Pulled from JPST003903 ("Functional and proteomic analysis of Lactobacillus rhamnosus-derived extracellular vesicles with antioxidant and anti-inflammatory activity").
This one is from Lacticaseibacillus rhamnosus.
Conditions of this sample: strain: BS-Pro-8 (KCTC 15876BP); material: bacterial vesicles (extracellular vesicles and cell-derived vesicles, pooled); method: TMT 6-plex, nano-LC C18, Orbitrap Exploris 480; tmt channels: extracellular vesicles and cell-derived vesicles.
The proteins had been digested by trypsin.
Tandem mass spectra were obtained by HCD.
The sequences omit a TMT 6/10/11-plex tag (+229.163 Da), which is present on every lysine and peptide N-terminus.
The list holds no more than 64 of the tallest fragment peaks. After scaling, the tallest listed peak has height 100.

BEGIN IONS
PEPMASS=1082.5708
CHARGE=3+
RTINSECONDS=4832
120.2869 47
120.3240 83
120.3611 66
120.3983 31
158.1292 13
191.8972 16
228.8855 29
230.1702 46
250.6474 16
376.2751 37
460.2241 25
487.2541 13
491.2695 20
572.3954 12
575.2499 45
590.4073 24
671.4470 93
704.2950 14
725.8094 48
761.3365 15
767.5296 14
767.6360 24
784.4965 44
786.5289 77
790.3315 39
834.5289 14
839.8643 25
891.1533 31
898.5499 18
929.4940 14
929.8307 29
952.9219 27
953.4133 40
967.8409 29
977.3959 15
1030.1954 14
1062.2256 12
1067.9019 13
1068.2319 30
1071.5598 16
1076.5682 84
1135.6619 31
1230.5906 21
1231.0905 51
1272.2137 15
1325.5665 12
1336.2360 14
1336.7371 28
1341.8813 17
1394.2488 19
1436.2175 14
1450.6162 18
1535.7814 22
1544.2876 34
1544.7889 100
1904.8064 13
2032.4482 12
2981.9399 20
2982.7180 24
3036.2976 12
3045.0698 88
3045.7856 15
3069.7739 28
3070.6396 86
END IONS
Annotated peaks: y8++ 671.4470, precursor-H2O+++ 1076.5682, y5 786.5289, b18++ isotope 1231.0905, b11++ 725.8094, tag ion 230.1702, b3 575.2499, y10++ 784.4965, b12++ 790.3315, y1 376.2751, y20+++ 891.1533, y21+++ isotope 929.8307, y22+++ 967.8409, y20++ isotope 1336.7371, b15++ 952.9219, b13++ 839.8643, b2 460.2241, y3 590.4073, b18++ 1230.5906, b11 1450.6162, y12++ 898.5499, y8 1341.8813, b7 977.3959, y21+++ 929.4940, y20++ 1336.2360, b4 704.2950, b15 1904.8064, y6++ 572.3954
Leading candidate: DDDEGSETRTDEVPEPTKPVTIK
Probability: 0.99
Runners-up: none in contention
Modifications: only the fixed ones; Chemical formula: C130[13C]12H232N31[15N]3O51; Calculated monoisotopic mass: 3244.6919 Da; Bonds covered: 13 of 22; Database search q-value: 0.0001; Precursor neutral mass: 3244.691 Da